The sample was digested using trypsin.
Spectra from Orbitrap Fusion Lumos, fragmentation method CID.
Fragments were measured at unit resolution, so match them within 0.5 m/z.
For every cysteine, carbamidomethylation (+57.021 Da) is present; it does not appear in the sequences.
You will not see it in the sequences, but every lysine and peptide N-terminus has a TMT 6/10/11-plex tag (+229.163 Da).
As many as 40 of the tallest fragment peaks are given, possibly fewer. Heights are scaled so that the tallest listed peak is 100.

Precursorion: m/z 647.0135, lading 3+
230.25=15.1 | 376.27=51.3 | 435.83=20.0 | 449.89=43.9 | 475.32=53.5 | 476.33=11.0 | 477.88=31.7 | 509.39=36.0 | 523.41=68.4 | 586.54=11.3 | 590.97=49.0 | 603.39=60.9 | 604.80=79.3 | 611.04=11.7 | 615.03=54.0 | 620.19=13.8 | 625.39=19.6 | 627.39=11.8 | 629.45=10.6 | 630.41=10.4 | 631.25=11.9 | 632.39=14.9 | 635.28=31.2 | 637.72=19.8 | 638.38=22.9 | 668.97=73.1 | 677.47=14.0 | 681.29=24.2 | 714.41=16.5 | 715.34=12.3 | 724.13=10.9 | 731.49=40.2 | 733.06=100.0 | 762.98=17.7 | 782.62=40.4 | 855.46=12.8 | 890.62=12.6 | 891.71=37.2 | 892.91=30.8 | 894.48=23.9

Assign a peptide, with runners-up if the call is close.
LNSHGCFYQQVK (confidence 99%)

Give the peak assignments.
376.27 (y1), 475.32 (y2), 603.39 (y3), 731.49 (y4), 894.48 (y5), 681.29 (b4), 449.89 (b6++), 523.41 (b7++), 604.80 (b8++), 668.97 (b9++), 733.06 (b10++), 782.62 (b11++), 714.41 (y4-NH3), 476.33 (y2 isotope)

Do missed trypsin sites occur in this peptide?
Missed sites: 0.

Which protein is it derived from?
Alpha-2-macroglobulin (A2M, P01023), residues 294 to 305.